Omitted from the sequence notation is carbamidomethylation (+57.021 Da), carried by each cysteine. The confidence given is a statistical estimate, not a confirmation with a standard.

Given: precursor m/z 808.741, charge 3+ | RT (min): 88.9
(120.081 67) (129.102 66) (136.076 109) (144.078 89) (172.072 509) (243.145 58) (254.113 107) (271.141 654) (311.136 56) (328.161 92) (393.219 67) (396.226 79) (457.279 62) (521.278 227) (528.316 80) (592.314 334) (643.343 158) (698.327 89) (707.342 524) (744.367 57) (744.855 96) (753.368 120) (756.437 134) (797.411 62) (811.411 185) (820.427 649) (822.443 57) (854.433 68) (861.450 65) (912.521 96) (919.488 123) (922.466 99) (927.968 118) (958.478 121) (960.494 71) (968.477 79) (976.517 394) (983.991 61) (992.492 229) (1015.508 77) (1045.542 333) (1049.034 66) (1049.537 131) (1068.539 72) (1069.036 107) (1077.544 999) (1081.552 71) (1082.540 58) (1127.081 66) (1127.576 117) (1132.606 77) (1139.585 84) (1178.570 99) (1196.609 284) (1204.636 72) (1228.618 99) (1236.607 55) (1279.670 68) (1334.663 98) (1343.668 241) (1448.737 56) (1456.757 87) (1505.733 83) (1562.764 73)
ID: NGVGLEFNHLFGYGVLDAGAM[Oxidation]VK
Probability correct: 99%
Runners-up: none
Elemental formula: C110H166N28O32S | Theoretical neutral mass: 2423.1944 Da | Share of listed intensity explained: 84% | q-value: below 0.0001 | Protein: Neuroendocrine convertase 2 (Pcsk2, P21661) | Species: Mus musculus | Observed mass: 2423.201 Da
Labelled peaks: 1077.544 y_20^2, 271.141 b_3, 820.427 y_8, 707.342 y_7, 172.072 b_2, 976.517 y_10, 592.314 y_6, 1045.542 y_20-64^2, 1196.609 y_12, 1343.668 y_13, 992.492 y_18^2, 521.278 y_5, 643.343 y_7-64, 1049.537 y_19^2+i, 919.488 y_9, 753.368 b_14^2, 927.968 y_17^2, 1127.576 y_21^2+i, 136.076 Y immonium, 1069.036 y_20-17^2, 254.113 b_3-17, 1228.618 b_11, 912.521 y_10-64, 744.855 b_14-17^2, 328.161 b_4, 144.078 a_2, 1456.757 y_14, 1139.585 y_11, 1505.733 b_14, 528.316 y_6-64, 1132.606 y_12-64, 1068.539 y_20-18^2, 1081.552 b_10, 960.494 y_18-64^2, 854.433 y_16^2, 1279.670 y_13-64, 393.219 y_3, 120.081 F immonium, 1127.081 y_21^2, 129.102 y_1-18, 1049.034 y_19^2, 457.279 y_5-64, 797.411 y_15^2, 243.145 a_3, 744.367 b_14-18^2, 311.136 b_4-17

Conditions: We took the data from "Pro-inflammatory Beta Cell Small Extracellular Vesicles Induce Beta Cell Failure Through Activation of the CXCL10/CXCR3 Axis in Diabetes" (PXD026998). The biological material was derived from Mus musculus. Recorded for this sample: strain: MIN6; material: small extracellular vesicles from beta cells; treatment: pro-inflammatory cytokines. Protease: trypsin. Acquired on Orbitrap Fusion Lumos with HCD.